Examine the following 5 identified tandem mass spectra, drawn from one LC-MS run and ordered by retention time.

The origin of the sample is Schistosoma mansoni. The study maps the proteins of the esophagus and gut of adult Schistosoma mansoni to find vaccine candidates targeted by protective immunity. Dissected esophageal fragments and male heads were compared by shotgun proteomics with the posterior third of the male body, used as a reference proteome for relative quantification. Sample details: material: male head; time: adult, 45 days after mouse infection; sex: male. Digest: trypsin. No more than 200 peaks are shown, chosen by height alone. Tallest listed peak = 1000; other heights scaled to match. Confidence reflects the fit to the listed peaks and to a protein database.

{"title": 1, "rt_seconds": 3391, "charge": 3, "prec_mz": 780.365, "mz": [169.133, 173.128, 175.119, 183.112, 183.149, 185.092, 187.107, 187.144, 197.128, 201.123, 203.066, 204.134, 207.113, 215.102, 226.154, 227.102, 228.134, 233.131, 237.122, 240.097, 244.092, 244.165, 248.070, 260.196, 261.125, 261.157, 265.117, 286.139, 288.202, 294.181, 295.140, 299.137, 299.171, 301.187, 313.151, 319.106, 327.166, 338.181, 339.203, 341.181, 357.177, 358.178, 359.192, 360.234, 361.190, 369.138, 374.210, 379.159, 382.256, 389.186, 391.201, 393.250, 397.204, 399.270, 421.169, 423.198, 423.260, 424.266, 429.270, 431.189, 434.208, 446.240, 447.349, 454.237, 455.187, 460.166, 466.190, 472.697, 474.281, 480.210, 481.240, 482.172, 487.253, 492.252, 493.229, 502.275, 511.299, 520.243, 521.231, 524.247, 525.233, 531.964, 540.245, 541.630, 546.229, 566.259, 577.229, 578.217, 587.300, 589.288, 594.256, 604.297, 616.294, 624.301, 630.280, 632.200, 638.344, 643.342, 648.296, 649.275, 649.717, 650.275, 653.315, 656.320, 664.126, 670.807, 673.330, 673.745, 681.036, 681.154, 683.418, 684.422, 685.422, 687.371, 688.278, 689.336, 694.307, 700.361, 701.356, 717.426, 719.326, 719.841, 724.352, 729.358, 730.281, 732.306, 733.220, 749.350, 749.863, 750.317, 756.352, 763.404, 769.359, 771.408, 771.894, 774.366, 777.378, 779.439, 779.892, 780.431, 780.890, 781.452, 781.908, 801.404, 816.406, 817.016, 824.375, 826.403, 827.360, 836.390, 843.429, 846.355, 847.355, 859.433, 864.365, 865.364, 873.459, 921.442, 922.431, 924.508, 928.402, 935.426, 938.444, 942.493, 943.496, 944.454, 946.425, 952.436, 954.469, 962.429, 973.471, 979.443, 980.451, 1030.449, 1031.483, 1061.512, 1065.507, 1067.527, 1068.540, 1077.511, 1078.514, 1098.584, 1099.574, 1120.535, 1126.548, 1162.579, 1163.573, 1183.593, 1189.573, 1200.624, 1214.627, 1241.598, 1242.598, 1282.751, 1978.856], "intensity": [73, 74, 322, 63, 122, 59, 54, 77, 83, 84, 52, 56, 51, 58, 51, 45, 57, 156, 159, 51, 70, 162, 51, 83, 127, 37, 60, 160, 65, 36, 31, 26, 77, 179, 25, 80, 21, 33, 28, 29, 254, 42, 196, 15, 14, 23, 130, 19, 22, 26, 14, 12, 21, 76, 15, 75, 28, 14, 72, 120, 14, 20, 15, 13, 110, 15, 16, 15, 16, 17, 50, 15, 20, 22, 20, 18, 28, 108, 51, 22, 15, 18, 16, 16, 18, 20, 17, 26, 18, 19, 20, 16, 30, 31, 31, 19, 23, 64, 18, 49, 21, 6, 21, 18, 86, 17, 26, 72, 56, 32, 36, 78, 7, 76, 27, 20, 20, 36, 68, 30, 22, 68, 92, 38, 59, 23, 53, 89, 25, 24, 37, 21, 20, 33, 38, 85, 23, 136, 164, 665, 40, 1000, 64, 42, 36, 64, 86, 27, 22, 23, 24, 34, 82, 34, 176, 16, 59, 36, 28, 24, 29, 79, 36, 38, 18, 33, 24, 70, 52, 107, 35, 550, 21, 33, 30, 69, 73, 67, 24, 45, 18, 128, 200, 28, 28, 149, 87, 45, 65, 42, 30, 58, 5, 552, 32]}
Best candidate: GYYHQTNPSQPIQSTNYPDK via the M+1 peak, probable, 90%
Formula: C103H148N28O35; Matched intensity: 12%
Fragment ions:
- y3-18, 341.181
- y3, 359.192
- b8-17^2, 472.697
- b5, 649.275
- b5 13C, 650.275
- y12^2, 689.336
- y6-18, 719.326
- y13-17^2, 729.358
- b6-18, 732.306
- b13-17^2, 749.350
- b6, 750.317
- prec-17^3, 774.366
- y7, 824.375
- y15-18^2, 836.390
- b7-18, 846.355
- b7-18 13C, 847.355
- b7, 864.365
- b7 13C, 865.364
- y8-17, 935.426
- y8, 952.436
- b9-18, 1030.449
- y9, 1065.507
- y10, 1162.579
- y10 13C, 1163.573

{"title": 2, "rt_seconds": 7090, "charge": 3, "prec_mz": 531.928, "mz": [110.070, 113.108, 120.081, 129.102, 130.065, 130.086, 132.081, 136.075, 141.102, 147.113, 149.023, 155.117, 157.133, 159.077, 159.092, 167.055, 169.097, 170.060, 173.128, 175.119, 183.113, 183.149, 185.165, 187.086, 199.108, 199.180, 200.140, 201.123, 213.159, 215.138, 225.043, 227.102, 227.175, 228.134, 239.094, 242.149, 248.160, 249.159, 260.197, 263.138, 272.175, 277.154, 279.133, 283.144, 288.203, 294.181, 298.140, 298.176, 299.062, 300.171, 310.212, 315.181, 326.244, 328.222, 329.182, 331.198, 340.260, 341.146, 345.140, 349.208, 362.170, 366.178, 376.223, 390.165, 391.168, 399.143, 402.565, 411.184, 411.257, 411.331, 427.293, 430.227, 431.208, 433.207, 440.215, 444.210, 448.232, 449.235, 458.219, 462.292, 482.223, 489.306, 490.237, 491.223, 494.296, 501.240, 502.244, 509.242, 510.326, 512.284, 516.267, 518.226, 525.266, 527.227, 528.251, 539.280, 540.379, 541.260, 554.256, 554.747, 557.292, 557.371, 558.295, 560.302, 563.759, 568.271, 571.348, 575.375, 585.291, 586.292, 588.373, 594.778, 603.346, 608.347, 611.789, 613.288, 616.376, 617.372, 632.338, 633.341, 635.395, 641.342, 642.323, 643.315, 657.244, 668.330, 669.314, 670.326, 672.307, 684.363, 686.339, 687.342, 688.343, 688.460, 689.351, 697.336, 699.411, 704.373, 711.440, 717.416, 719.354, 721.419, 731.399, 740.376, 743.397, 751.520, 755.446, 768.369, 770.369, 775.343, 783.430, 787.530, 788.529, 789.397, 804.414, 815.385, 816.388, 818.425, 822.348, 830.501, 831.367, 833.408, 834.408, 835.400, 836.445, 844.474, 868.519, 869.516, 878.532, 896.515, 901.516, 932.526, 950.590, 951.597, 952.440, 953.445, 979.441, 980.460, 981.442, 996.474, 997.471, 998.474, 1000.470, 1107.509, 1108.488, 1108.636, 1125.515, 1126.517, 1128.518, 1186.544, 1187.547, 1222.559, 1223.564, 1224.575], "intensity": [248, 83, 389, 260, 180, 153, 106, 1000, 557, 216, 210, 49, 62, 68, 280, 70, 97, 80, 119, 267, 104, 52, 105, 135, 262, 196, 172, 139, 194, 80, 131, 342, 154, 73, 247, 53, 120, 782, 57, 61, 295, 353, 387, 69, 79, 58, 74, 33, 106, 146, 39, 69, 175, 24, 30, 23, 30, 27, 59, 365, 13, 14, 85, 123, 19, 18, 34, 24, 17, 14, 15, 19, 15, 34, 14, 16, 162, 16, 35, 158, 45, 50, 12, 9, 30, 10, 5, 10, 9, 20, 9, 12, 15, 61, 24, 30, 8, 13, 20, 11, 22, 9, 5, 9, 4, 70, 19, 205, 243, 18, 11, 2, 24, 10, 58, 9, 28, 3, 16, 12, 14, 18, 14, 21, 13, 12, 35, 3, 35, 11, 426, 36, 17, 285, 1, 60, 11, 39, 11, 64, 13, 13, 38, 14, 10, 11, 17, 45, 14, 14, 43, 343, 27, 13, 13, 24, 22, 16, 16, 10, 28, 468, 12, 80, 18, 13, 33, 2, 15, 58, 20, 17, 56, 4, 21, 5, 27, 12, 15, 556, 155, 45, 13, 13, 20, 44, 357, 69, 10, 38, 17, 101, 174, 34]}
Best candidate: IWAPEYFTHC[+57.0215]LR via the M+1 peak, confident, 98%
Formula: C75H105N19O18S; Matched intensity: 36%
Fragment ions:
- immonium H, 110.070
- immonium F, 120.081
- immonium Y, 136.075
- immonium W, 159.092
- y1, 175.119
- a2, 272.175
- y2, 288.203
- internal APE, 298.140
- b2, 300.171
- internal PEY, 390.165
- internal PEY 13C, 391.168
- internal THC[+57.0215], 399.143
- y3-17, 431.208
- y3, 448.232
- y3 13C, 449.235
- y8-18^2, 554.256
- y8-17^2, 554.747
- y4-17, 568.271
- y4, 585.291
- y4 13C, 586.292
- y9^2, 611.789
- y5-18, 668.330
- y5-17, 669.314
- y5, 686.339
- y5 13C, 687.342
- y5 13C2, 688.343
- y5 13C3, 689.351
- internal PEYFTH, 775.343
- y6, 833.408
- y6 13C, 834.408
- y7-17, 979.441
- y7, 996.474
- y7 13C, 997.471
- y7 13C2, 998.474
- y8-18, 1107.509
- y8-17, 1108.488
- y8, 1125.515
- y8 13C, 1126.517
- y9, 1222.559
- y9 13C, 1223.564
- y9 13C2, 1224.575

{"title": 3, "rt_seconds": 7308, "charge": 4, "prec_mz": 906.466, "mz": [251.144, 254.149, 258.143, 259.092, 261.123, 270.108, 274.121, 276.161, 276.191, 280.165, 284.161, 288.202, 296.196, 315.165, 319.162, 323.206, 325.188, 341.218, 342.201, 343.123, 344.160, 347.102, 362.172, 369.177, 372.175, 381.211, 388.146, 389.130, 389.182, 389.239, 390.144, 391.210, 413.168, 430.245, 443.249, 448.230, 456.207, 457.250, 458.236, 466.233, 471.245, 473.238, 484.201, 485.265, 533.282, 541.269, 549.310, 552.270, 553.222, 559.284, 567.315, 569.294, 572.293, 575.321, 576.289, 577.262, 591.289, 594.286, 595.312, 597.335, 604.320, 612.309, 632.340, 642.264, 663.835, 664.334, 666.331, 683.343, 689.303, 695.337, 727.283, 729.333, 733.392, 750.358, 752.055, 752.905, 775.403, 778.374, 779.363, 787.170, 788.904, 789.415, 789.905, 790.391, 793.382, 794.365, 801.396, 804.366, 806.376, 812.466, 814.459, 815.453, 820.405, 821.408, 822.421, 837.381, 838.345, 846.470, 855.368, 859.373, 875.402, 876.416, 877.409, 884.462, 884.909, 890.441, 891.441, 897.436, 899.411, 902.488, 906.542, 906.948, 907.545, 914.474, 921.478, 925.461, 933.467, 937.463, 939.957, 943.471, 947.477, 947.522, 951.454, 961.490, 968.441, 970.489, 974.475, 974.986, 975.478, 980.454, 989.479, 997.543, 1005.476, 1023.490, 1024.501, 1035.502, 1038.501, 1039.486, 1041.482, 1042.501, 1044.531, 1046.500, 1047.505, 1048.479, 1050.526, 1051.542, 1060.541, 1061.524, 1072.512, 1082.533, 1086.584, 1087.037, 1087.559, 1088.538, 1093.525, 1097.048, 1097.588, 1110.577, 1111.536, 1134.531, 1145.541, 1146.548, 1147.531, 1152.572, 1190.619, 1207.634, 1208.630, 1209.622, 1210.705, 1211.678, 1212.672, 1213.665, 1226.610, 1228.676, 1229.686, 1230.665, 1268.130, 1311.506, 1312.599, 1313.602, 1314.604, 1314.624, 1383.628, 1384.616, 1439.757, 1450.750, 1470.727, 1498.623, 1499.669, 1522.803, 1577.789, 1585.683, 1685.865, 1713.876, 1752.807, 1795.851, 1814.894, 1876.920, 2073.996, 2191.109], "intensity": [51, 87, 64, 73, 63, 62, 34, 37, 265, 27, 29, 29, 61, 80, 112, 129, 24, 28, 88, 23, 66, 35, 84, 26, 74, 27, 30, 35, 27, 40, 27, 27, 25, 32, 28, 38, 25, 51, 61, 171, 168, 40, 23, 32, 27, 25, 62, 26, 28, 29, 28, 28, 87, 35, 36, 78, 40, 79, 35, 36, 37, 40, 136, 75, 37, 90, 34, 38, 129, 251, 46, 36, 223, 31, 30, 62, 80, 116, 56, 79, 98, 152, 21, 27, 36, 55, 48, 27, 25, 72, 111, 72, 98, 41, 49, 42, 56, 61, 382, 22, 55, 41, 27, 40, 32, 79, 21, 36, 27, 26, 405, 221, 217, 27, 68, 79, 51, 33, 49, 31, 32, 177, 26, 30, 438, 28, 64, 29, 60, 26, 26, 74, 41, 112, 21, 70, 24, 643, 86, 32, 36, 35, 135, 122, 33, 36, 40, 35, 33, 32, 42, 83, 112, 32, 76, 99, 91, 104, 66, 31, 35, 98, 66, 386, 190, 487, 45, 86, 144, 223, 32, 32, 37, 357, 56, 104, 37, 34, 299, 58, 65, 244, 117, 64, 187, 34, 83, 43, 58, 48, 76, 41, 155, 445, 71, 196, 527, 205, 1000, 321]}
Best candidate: PKPPKPGHVEAHFELHHYAGSVPYTITGWLEK, probable, 90%
Formula: C171H248N44O44; Matched intensity: 11%
Fragment ions:
- y2-18, 258.143
- b3, 323.206
- y3, 389.239
- y4, 575.321
- y10-18^2, 595.312
- y10^2, 604.320
- y5, 632.340
- y6, 733.392
- y7, 846.470
- y8, 947.522
- b17-17^2, 961.490
- y25^3, 974.475
- b18^2, 1051.542
- b19^2, 1087.037
- y9, 1110.577
- y10-17, 1190.619
- y10, 1207.634
- y10 13C, 1208.630
- y13, 1450.750

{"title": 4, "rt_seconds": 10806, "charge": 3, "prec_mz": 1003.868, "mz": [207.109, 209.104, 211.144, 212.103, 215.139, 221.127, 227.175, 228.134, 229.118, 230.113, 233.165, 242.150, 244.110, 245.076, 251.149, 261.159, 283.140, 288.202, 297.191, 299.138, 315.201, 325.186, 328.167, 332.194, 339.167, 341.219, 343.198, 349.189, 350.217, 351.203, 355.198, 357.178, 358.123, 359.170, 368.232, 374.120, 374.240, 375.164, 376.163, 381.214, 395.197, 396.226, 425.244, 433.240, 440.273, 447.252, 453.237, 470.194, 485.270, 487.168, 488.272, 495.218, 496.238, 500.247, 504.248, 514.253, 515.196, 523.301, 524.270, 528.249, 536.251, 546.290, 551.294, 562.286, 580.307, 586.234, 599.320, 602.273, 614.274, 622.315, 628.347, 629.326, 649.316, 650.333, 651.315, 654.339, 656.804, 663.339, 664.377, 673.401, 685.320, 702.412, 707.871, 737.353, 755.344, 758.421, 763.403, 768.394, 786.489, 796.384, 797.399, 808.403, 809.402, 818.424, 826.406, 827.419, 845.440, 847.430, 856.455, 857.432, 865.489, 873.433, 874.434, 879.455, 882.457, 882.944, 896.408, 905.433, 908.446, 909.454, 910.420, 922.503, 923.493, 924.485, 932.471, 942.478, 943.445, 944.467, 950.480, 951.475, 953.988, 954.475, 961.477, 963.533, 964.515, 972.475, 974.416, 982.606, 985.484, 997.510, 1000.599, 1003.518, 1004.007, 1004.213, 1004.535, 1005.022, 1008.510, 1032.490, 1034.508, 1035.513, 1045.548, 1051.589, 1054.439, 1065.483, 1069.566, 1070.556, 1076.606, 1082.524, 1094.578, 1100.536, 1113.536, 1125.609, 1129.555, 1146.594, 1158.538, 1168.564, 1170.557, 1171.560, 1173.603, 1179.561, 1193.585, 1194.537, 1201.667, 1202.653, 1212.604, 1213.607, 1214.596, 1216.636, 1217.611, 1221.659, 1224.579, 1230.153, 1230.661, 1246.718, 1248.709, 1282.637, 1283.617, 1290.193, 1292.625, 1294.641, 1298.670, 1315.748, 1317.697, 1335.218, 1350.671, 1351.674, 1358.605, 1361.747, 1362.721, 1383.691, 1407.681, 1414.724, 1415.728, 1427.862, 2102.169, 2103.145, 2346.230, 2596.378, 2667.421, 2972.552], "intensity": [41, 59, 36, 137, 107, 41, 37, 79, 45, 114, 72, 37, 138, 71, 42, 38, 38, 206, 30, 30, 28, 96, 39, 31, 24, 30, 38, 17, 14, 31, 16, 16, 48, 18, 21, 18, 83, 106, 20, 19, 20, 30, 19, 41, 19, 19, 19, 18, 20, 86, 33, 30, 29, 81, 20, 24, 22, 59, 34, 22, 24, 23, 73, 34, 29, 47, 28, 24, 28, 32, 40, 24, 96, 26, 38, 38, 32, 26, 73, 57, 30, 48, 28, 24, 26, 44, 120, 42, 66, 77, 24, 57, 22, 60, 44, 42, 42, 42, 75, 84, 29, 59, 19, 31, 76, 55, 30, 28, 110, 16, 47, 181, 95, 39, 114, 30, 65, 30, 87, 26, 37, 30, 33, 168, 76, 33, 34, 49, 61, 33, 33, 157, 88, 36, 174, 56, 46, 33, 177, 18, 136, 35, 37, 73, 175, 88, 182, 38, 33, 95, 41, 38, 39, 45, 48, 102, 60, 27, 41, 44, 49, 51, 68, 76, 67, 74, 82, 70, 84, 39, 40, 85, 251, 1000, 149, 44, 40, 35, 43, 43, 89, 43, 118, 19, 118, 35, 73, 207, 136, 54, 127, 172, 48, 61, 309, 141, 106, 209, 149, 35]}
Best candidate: AGTLAHLEDLRDDKLN[+0.9840]GIISLFQAEIR, confident, 99%
Formula: C132H217N37O43; Matched intensity: 32%
Fragment ions:
- b3-18, 212.103
- b3, 230.113
- y2, 288.202
- a4, 315.201
- b4-18, 325.186
- b4, 343.198
- b5-18, 396.226
- internal HLED, 495.218
- internal DLRD, 500.247
- a6, 523.301
- b6, 551.294
- b11-18^2, 580.307
- y5-17, 599.320
- b7, 664.377
- y6, 763.403
- b14^2, 768.394
- b16-18^2, 873.433
- b16^2, 882.457
- b9, 908.446
- b9 13C, 909.454
- y8, 963.533
- y18^2, 1051.589
- y9, 1076.606
- y20^2, 1173.603
- y21-17^2, 1221.659
- y21^2, 1230.153
- y11, 1246.718
- y22-17^2, 1290.193
- y22^2, 1298.670
- y12, 1361.747
- b13, 1407.681
- y18, 2102.169
- y20, 2346.230
- y22, 2596.378
- y23, 2667.421

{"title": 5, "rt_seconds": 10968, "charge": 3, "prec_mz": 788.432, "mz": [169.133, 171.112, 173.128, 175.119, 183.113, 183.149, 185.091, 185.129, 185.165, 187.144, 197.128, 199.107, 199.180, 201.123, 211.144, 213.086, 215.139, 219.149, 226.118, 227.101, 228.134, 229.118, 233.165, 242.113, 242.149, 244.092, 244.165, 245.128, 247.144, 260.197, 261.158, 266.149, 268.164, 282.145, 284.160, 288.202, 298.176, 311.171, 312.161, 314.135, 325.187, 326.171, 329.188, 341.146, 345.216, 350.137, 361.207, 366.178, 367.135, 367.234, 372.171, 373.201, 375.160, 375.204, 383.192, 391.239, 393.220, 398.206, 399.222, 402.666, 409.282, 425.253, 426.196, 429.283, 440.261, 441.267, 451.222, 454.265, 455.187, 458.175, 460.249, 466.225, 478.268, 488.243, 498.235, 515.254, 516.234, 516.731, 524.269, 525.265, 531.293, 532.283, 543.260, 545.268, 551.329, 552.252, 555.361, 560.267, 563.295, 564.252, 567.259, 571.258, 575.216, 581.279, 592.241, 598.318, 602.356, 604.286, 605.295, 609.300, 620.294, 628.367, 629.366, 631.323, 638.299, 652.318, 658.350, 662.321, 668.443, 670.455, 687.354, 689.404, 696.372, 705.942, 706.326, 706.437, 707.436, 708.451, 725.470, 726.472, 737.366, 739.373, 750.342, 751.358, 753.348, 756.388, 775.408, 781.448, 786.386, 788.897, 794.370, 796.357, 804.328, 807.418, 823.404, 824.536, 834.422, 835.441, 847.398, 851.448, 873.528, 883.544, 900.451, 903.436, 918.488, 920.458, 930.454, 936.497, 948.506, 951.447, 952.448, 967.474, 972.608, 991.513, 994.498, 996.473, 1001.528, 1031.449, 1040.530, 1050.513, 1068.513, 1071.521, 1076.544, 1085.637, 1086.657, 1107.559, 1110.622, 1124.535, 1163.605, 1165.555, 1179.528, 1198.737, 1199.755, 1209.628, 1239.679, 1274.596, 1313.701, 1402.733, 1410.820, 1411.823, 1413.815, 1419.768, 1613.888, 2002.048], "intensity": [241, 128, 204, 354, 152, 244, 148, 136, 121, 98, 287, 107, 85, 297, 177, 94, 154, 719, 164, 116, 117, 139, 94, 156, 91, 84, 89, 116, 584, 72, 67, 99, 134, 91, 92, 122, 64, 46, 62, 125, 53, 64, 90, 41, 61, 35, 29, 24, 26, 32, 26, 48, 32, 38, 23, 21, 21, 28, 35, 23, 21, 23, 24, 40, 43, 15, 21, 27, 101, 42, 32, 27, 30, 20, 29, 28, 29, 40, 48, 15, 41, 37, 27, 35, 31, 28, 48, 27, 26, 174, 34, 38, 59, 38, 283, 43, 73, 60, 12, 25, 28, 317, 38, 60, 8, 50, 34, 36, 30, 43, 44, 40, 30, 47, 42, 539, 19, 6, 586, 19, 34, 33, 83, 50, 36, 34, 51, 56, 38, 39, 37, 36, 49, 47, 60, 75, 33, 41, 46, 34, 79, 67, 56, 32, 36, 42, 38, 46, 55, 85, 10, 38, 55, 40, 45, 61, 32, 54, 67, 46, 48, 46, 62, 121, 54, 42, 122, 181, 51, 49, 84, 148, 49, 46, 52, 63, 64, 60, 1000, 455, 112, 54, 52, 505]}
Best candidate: VFIPQDNHPDINFVGLLIGPR via the M+2 peak, confident, 98%
Formula: C110H169N29O29; Matched intensity: 32%
Fragment ions:
- y1, 175.119
- a2, 219.149
- b2, 247.144
- internal IGP, 268.164
- y3-17, 312.161
- internal PDI, 326.171
- y3, 329.188
- internal PQD, 341.146
- internal DNH, 367.135
- internal INF, 375.204
- y4-17, 425.253
- internal PQDN, 455.187
- y5, 555.361
- y6, 668.443
- y7-17, 708.451
- y7, 725.470
- y7 13C, 726.472
- y8, 824.536
- y18^2, 1001.528
- y10, 1085.637
- y11, 1198.737
- y13, 1410.820
- y13 13C, 1411.823
- y18, 2002.048